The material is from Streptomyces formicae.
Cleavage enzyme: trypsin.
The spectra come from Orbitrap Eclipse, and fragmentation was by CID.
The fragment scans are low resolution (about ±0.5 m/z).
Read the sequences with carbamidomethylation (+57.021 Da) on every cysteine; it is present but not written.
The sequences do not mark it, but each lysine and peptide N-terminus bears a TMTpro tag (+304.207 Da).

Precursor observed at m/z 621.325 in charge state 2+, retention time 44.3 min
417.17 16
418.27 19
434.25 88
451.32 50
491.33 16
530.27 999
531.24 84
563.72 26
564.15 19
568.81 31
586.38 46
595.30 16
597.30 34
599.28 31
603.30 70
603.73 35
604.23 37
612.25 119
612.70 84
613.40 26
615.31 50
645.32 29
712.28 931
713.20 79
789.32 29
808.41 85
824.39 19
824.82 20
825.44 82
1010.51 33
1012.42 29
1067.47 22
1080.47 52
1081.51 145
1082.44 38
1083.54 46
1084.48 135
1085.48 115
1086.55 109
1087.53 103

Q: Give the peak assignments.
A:
| m/z | ion |
|---|---|
| 434.25 | b1 |
| 530.27 | y5 |
| 531.24 | y5 M+1 |
| 597.30 | b2 |
| 612.25 | precursor-H2O^2 |
| 645.32 | y6 |
| 712.28 | b3 |
| 713.20 | b3 M+1 |
| 808.41 | y7 |
| 825.44 | b4 |
| 1010.51 | b6 |
| 1067.47 | b7 |

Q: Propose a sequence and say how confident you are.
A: EYDLGQGR (almost certain, 99%)